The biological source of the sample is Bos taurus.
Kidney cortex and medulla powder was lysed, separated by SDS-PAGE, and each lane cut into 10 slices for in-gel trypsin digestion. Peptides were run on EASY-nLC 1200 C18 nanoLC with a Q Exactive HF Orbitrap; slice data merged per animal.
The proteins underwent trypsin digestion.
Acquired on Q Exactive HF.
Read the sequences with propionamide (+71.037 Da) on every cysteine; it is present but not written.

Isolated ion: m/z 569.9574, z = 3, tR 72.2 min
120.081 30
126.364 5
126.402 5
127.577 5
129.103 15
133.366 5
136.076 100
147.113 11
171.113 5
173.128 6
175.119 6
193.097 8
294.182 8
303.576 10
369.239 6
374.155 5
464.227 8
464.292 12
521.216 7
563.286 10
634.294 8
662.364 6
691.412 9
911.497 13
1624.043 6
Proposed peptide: FGNAMLYGYQVGLFK (0.99)
Modifications: none
Molecular formula: C82H118N18O20S
Precursor mass error: +0.8 ppm
Explained intensity: 71%
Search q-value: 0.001
Observed mass: 1706.850 Da
Order not shown by the fragments: F1-M5, G8-Y9, Q10-V11, G12-L13
What each peak is:
120.081 30 F immonium
126.364 5 unassigned
126.402 5 unassigned
127.577 5 unassigned
129.103 15 y1-H2O
133.366 5 unassigned
136.076 100 Y immonium
147.113 11 y1
171.113 5 int GL
173.128 6 unassigned
175.119 6 unassigned
193.097 8 unassigned
294.182 8 y2
303.576 10 unassigned
369.239 6 unassigned
374.155 5 unassigned
464.227 8 unassigned
464.292 12 y4
521.216 7 b5
563.286 10 unassigned
634.294 8 b6
662.364 6 unassigned
691.412 9 y6
911.497 13 y8
1624.043 6 unassigned